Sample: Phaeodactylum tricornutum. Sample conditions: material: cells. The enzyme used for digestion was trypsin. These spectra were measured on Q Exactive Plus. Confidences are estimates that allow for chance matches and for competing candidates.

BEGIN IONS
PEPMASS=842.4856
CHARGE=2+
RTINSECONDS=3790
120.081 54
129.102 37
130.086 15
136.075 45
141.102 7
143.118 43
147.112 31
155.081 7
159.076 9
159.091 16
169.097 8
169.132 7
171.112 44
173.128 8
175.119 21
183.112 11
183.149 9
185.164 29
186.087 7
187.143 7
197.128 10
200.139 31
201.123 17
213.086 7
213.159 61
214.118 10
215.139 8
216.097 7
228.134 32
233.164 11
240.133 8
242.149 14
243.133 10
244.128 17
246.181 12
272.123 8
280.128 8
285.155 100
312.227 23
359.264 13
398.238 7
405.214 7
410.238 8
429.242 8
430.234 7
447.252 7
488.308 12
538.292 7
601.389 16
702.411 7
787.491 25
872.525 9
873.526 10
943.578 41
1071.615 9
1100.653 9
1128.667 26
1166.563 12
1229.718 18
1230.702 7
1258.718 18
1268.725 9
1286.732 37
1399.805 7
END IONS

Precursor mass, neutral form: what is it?
Take the m/z, subtract 1.00728, multiply what remains by 2, and you get 1682.957 Da.

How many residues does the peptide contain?
Length: 17 residues.

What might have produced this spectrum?
AVNLGTGQGVSVLELVK
Estimated probability: 99%
Runners-up: none

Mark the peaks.
285.155 [b3]; 213.159 [internal VL]; 171.112 [b2]; 143.118 [a2]; 943.578 [y9]; 1286.732 [y13]; 129.102 [y1-H2O]; 228.134 [internal NL]; 200.139 [internal NL-CO]; 147.112 [y1]; 185.164 [internal VL-CO]; 1128.667 [y11]; 787.491 [y7]; 1229.718 [y12]; 244.128 [internal GVS]; 601.389 [y5]; 130.086 [y1-NH3]; 359.264 [y3]; 488.308 [y4]; 246.181 [y2]; 243.133 [internal LE]; 214.118 [internal VN]; 159.076 [internal GT]; 1268.725 [y13-H2O]; 215.139 [internal LE-CO]; 1399.805 [y14]; 216.097 [internal GTG]; 398.238 [b4]; 538.292 [b6-H2O]; 186.087 [internal GQ]

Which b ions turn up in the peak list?
b2, b3 and b4.

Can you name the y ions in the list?
y1, y2, y3, y4, y5, y7, y9, y11, y12, y13 and y14.

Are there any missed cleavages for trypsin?
No site was missed.

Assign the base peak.
m/z 285.155: b3, the first 3 residues (AVN), charge 1+.